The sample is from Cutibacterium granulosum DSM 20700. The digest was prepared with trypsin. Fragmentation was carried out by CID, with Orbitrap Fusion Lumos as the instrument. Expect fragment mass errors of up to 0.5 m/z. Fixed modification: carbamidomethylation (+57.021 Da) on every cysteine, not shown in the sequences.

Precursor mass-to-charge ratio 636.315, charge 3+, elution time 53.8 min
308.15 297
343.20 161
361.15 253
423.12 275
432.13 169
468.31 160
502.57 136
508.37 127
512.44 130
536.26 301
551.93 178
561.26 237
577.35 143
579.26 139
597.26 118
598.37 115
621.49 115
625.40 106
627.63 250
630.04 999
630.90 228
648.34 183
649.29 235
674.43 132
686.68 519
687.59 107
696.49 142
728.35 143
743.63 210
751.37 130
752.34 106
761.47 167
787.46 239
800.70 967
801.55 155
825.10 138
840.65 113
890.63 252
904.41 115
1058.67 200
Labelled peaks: {"y11++": 630.04, "y14++": 800.70, "y12++": 686.68, "b4+": 536.26, "b2+": 308.15, "b3+": 423.12, "b7-H2O+": 787.46, "b5+": 649.29, "y9++": 551.93, "y3+": 343.20}
Rank 1: FCDLIGVM[+15.9949]QHFTVPAR
How sure: 0.90
PTMs: oxidation on M8
Calculated monoisotopic mass: 1905.9230 Da
Intensity explained: 47%
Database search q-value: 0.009
Source protein: Glutamine synthetase (H641_07422, U1F9V5)
Location: 24-39
Taxon: Cutibacterium granulosum
Neutral mass: 1905.923 Da
Order not shown by the fragments: F1-C2, G6-V7, M8-V13, P14-R16